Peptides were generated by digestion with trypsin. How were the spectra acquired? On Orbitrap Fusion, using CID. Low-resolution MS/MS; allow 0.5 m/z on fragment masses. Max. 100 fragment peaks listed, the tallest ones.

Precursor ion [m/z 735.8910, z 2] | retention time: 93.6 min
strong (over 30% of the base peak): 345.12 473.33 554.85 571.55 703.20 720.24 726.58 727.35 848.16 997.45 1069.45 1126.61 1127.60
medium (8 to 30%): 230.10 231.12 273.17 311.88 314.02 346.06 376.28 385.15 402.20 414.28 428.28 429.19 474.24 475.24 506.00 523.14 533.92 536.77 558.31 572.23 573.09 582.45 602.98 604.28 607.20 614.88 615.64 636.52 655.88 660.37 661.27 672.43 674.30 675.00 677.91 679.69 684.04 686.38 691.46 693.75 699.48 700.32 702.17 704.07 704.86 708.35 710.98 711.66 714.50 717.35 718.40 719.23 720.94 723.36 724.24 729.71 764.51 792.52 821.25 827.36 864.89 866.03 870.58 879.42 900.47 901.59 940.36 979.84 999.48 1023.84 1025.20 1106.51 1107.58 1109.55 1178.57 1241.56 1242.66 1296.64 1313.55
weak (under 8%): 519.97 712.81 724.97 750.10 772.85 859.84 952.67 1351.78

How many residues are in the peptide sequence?
10 residues in total.

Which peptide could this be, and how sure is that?
[TMT6plex]-DPEQQLELNR
Match probability: 99%

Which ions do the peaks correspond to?
1126.61 y9; 345.12 b1; 727.35 parent-H2O++; 1127.60 y9 M+1; 571.55 b3; 1069.45 b7; 900.47 y7; 827.36 b5; 1109.55 y9-NH3; 699.48 b4; 385.15 y3-NH3; 901.59 y7 M+1; 940.36 b6; 1296.64 b9; 402.20 y3; 414.28 a2